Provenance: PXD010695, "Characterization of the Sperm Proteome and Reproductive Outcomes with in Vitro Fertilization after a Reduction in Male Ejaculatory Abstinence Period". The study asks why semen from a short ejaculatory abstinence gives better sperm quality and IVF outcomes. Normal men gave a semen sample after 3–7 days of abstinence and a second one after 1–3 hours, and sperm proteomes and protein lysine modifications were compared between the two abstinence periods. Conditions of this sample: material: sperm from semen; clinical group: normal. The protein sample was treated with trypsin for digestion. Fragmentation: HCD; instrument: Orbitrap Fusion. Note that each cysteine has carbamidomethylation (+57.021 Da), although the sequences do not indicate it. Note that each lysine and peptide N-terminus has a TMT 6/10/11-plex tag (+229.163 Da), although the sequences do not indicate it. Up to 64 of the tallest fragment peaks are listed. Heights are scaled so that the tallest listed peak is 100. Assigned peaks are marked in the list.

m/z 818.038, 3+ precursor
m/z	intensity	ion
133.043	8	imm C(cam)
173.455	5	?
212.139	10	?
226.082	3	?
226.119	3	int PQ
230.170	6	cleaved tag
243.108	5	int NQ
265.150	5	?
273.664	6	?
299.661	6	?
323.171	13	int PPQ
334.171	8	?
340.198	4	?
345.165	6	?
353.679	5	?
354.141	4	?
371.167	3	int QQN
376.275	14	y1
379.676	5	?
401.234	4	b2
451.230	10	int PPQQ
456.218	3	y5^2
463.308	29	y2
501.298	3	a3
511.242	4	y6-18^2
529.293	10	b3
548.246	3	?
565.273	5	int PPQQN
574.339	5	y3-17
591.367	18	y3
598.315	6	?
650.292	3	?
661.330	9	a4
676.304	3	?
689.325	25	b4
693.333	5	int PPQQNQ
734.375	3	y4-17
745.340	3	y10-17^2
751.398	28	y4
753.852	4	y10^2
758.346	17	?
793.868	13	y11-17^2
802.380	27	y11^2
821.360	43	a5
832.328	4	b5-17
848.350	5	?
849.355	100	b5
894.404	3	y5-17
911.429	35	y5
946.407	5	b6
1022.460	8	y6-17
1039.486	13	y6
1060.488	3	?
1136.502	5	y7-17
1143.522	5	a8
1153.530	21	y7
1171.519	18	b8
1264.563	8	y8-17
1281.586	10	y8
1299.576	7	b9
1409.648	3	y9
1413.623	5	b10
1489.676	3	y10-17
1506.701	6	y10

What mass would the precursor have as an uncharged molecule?
2451.092 Da, where the mass equals 3 times (m/z − 1.00728).

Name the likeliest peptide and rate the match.
GNQCCPPQQNQCCQSK - almost certain

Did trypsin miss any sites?
None present.

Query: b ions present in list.
b2, b3, b4, b5, b6, b8, b9 and b10.

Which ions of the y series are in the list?
y1, y2, y3, y4, y5, y6, y7, y8, y9, y10 and y11.

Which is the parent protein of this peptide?
Sperm mitochondrial-associated cysteine-rich protein (SMCP, P49901), residues 15 to 30.